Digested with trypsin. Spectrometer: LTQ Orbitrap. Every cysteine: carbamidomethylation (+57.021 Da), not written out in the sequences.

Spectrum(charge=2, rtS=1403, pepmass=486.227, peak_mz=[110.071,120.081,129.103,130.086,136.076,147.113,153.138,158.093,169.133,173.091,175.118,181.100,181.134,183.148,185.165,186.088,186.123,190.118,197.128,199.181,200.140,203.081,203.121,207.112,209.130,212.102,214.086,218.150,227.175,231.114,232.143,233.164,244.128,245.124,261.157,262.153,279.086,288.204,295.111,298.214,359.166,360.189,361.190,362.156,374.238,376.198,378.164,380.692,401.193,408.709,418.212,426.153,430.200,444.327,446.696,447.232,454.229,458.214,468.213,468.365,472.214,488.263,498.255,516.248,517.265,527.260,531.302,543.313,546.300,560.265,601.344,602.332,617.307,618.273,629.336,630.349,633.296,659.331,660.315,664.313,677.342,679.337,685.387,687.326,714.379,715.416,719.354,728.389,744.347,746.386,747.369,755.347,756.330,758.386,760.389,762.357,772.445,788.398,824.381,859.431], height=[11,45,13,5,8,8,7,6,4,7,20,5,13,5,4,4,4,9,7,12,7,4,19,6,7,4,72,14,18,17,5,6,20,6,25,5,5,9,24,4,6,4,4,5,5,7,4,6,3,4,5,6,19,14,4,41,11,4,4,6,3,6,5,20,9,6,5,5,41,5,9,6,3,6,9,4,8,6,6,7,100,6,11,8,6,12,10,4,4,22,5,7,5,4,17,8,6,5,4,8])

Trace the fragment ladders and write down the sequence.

Given a precursor m/z of 486.227 and a charge of 2+, the neutral mass equals 970.439 Da.

Starting from water plus a proton (19.018), the y series reads from the C-terminus:
y1 175.118: +156.100 = R
y2 262.153: +87.035 = S
y3 376.198: +114.045 = N
y4 447.232: +71.034 = A
y5 546.300: +99.068 = V
y6 677.342: +131.042 = M
y7 824.381: +147.039 = M(+15.99)
The whole peptide (MH+) lies 147.07 above the last y ion, matching F

b series, N-terminal end first, starting from the mass of a proton (1.007):
b2 295.111: +294.104 = possibly F + M(+15.99), or M + Y (order not shown)
b3 426.153: +131.042 = M

The matching sequence is FM[+15.9949]MVANSR, which has a calculated mass of 970.436 Da.

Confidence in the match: 99%
Annotated peaks:
| m/z | ion |
|---|---|
| 120.081 | immonium F |
| 158.093 | y_1-NH3 |
| 175.118 | y_1 |
| 231.114 | b_2-CH4SO |
| 245.124 | y_2-NH3 |
| 262.153 | y_2 |
| 295.111 | b_2 |
| 359.166 | y_3-NH3 |
| 362.156 | b_3-CH4SO |
| 376.198 | y_3 |
| 426.153 | b_3 |
| 430.200 | y_4-NH3 |
| 447.232 | y_4 |
| 454.229 | parent-CH4SO^2 |
| 546.300 | y_5 |
| 659.331 | y_6-H2O |
| 660.315 | y_6-NH3 |
| 677.342 | y_6 |
| 824.381 | y_7 |